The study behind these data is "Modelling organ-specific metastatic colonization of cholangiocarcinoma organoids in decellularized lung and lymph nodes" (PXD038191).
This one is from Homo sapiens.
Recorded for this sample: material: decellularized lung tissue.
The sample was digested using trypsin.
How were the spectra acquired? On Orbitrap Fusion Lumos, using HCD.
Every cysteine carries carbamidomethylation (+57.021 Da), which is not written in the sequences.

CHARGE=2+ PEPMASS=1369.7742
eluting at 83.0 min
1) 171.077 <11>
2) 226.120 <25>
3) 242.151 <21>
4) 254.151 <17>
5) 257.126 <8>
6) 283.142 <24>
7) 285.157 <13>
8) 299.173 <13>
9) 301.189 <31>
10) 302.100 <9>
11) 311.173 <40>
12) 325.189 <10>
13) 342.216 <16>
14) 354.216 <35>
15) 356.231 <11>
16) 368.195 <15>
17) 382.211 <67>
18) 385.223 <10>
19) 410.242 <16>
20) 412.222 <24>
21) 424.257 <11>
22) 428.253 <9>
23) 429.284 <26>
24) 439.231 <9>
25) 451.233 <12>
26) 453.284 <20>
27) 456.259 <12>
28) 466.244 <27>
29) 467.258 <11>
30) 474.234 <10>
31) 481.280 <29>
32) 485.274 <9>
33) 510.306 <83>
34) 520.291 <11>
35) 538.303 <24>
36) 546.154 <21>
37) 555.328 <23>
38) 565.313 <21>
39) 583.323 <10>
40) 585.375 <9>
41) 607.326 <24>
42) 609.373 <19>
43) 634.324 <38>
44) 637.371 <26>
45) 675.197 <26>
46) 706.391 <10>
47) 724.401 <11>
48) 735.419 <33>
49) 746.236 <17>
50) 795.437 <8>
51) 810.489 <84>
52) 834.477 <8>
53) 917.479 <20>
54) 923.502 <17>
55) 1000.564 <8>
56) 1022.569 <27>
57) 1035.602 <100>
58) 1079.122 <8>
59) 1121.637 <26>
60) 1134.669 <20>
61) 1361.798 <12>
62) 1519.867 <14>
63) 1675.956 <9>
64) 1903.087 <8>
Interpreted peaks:
226.120  internal PGA
242.151  internal AGL
254.151  internal GVP
257.126  b4
283.142  internal QPG
285.157  internal GLGG
299.173  internal GAGL
301.189  y3
311.173  internal GGVP
325.189  internal VPQ
356.231  internal AGVK
368.195  internal PGVGG
382.211  internal PGAGV
424.257  internal VVPQ
429.284  y4
451.233  internal PQPGA
466.244  b7-H2O
481.280  internal PGVGGL
510.306  internal PGAGVK
555.328  a8
565.313  b8-H2O
583.323  b8
585.375  y6
810.489  y9
1035.602  y11
1134.669  y12
1361.798  y15
1519.867  y17
1675.956  y19
1903.087  y22
Suggested sequence: AGAGLGGVPGVGGLGVSAGAVVPQPGAGVKPGK (confidence 0.90)
Modified residues: none; Molecular formula: C121H204N36O36; Error: +3.6 ppm; Share of listed intensity explained: 58%; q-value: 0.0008; From protein: Elastin (ELN, P15502); Location: 108-140; Organism: Homo sapiens; Observed mass: 2737.534 Da